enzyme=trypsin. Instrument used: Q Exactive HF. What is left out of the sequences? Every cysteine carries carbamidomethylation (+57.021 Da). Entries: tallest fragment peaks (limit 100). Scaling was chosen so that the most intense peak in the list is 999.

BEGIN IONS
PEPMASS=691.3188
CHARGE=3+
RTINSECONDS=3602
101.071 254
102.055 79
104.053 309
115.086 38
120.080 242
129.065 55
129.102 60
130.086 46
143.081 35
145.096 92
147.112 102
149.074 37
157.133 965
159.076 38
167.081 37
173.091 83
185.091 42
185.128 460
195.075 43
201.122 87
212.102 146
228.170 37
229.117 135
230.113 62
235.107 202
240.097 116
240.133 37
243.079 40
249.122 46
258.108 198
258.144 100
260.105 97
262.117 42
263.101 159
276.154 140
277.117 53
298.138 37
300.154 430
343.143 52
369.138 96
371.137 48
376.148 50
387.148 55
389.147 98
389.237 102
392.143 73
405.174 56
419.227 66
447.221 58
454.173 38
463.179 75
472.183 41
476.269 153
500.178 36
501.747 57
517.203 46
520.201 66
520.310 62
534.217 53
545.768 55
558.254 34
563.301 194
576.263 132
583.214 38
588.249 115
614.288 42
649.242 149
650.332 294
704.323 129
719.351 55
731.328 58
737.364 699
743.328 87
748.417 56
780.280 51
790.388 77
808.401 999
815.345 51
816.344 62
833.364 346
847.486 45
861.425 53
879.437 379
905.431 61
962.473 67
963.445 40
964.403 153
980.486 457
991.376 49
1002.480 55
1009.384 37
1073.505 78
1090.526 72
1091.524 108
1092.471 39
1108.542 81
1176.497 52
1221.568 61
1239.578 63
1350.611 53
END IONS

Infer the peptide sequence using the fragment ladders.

The 3+ precursor ion, m/z 691.3188, has neutral mass 2070.935 Da.

Beginning at water plus a proton (19.018), read the y ions from the C-terminus:
y1 147.112: +128.094 = K
y2 276.154: +129.042 = E
y3 389.237: +113.083 = L/I
y4 476.269: +87.032 = S
y5 563.301: +87.032 = S
y6 650.332: +87.031 = S
y7 737.364: +87.032 = S
y8 808.401: +71.037 = A
y9 879.437: +71.036 = A
y10 980.486: +101.049 = T
y11 1108.542: +128.056 = Q
y12 1239.578: +131.036 = M
Delta (MH+ - last y): 832.36 = a gap that this step does not resolve

b ions: N-terminus first, starting mass one proton (1.007):
b2 185.128: +184.121 = a gap, perhaps A + L/I
b3 300.154: +115.026 = D
b4 447.221: +147.067 = F
b5 576.263: +129.042 = E
b6 704.323: +128.060 = Q
b7 833.364: +129.041 = E
b8 964.403: +131.039 = M
b9 1092.471: +128.068 = Q

That gives <gap 184.121>DFEQEMQTAASSSSLEK; these steps do not settle the rest. Read L as L or I.

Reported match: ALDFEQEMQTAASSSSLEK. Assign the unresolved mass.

184.121: AL, 184.121 by calculation
The peptide's calculated mass is 2070.942 Da.

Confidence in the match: 99%
Fragment ions: y1 147.112 | y2 276.154 | y3 389.237 | y4 476.269 | y5 563.301 | y6 650.332 | y7 737.364 | y8 808.401 | y9 879.437 | y10 980.486 | y11 1108.542 | y12 1239.578 | b2 185.128 | b3 300.154 | b4 447.221 | b5 576.263 | b6 704.323 | b7 833.364 | b8 964.403 | b9 1092.471 | y1-H2O 129.102 | y1-NH3 130.086 | y2-H2O 258.144 | y7-H2O 719.351 | y8-H2O 790.388 | y9-H2O 861.425 | y10-H2O 962.473 | y11-H2O 1090.526 | y11-NH3 1091.524 | y11-H2O++ 545.768 | y12-H2O 1221.568 | y13-H2O 1350.611 | b5-H2O 558.254 | b7-H2O 815.345 | b7-NH3 816.344 | a2 157.133 | a4 419.227 | int AA-CO 115.086 | int AA 143.081 | int TA-CO 145.096 | int AS 159.076 | int TA 173.091 | int SL 201.122 | int QT-H2O 212.102 | int LD 229.117 | int QT 230.113 | int DF-CO 235.107 | int EQ-H2O 240.097 | int FE-CO 249.122 | int EQ 258.108 | int MQ 260.105 | int DF 263.101 | int FE 277.117 | int EQE-H2O 369.138 | int QEM-H2O 371.137 | int EQE 387.148 | int QEM 389.147 | int DFE 392.143 | int FEQ 405.174 | int QEMQ 517.203 | int DFEQ 520.201 | int FEQE 534.217 | immonium Q 101.071 | immonium E 102.055 | immonium M 104.053 | immonium F 120.080